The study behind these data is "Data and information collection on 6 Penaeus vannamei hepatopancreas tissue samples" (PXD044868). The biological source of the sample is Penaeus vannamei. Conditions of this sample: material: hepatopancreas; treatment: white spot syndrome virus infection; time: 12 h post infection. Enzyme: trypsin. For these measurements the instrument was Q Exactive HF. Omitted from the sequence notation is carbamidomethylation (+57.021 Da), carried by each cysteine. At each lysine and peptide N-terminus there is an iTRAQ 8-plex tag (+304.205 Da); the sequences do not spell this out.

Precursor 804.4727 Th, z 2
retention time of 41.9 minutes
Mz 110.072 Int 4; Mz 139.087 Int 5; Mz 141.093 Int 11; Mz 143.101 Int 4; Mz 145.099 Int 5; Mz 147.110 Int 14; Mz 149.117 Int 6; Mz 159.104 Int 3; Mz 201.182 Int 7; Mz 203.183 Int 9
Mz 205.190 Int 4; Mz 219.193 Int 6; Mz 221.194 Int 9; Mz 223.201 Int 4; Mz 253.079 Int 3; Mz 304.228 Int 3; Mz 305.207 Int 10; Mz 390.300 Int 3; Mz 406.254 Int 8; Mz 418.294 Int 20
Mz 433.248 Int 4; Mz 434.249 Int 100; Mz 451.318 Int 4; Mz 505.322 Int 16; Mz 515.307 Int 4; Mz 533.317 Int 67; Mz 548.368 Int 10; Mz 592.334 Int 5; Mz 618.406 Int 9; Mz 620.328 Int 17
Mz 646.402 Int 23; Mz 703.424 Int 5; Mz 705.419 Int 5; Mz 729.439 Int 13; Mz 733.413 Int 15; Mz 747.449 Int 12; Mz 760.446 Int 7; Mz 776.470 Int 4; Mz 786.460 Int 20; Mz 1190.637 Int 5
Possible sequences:
#1 LPEMGDLPK (70%)
Peak annotations: y1 = 451.32; y2 = 548.37; y4 = 776.47; y8 = 1190.64; b1 = 418.29; a1 = 390.30